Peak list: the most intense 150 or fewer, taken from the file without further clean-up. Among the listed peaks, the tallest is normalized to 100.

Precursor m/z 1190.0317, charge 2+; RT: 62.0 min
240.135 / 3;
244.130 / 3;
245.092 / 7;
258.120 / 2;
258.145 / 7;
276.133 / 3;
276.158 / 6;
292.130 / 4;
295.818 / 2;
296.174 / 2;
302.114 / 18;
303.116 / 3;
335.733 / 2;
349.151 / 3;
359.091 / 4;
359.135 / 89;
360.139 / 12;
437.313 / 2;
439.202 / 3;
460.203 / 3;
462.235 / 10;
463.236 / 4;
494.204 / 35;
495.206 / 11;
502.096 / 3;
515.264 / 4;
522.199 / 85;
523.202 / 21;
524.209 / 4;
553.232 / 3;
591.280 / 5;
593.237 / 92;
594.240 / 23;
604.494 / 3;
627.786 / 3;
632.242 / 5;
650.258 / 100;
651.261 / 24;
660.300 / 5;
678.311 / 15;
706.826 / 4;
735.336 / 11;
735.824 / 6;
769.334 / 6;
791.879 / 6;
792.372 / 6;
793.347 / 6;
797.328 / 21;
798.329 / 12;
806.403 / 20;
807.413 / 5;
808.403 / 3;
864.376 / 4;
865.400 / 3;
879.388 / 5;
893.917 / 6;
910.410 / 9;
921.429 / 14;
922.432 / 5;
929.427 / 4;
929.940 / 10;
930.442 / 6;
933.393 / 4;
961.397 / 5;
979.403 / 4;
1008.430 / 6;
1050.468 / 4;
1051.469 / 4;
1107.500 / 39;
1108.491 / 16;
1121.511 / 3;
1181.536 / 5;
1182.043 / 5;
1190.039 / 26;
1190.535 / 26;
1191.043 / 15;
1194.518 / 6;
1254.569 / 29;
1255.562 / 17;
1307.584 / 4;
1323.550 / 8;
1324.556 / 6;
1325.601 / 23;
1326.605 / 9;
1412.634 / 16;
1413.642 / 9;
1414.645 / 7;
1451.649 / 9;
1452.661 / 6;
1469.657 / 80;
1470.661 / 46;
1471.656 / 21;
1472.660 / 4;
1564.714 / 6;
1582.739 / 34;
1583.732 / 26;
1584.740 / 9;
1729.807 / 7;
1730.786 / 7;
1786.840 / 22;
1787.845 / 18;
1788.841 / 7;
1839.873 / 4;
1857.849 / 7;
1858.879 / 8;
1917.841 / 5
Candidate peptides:
1. FN[Ammonia-loss]GGYAGFIGSAFGEDKSEWEK [75%]
Observed mass: 2378.049 Da
What each peak is: 244.130 [int DK]; 245.092 [b2]; 258.145 [y2-H2O]; 276.133 [int AGF]; 276.158 [y2]; 292.130 [int GYA]; 302.114 [b3]; 303.116 [b3 M+1]; 349.151 [int GGYA]; 359.135 [b4]; 360.139 [b4 M+1]; 439.202 [int YAGF]; 460.203 [int EDKS]; 462.235 [y3]; 463.236 [y3 M+1]; 494.204 [a5]; 495.206 [a5 M+1]; 522.199 [b5]; 523.202 [b5 M+1]; 524.209 [b5 M+2]; 591.280 [y4]; 593.237 [b6]; 594.240 [b6 M+1]; 632.242 [b7-H2O]; 650.258 [b7]; 651.261 [b7 M+1]; 660.300 [y5-H2O]; 678.311 [y5]; 706.826 [y12^2+]; 735.336 [y13^2+]; 769.334 [a8]; 791.879 [y14^2+]; 797.328 [b8]; 798.329 [b8 M+1]; 806.403 [y6]; 807.413 [y6 M+1]; 865.400 [y15^2+]; 893.917 [y16^2+]; 910.410 [b9]; 921.429 [y7]; 922.432 [y7 M+1]; 929.427 [y17^2+]; 1050.468 [y8]; 1051.469 [y8 M+1]; 1107.500 [y9]; 1190.039 [precursor^2+]; 1190.535 [precursor^2+ M+1]; 1191.043 [precursor^2+ M+2]; 1254.569 [y10]; 1255.562 [y10 M+1]; 1307.584 [y11-H2O]; 1325.601 [y11]; 1326.605 [y11 M+1]; 1412.634 [y12]; 1413.642 [y12 M+1]; 1414.645 [y12 M+2]; 1451.649 [y13-H2O]; 1452.661 [y13-H2O M+1]; 1469.657 [y13]; 1470.661 [y13 M+1]; 1471.656 [y13 M+2]; 1472.660 [y13 M+3]; 1564.714 [y14-H2O]; 1582.739 [y14]; 1583.732 [y14 M+1]; 1584.740 [y14 M+2]; 1729.807 [y15]; 1786.840 [y16]; 1787.845 [y16 M+1]; 1788.841 [y16 M+2]; 1839.873 [y17-H2O]; 1857.849 [y17]; 1917.841 [b19]

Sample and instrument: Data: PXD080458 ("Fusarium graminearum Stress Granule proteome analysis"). Species sampled: Fusarium graminearum. Sample conditions: extract: stress granule-enriched fraction. Peptides were produced with trypsin as the protease. The instrument used was Q Exactive.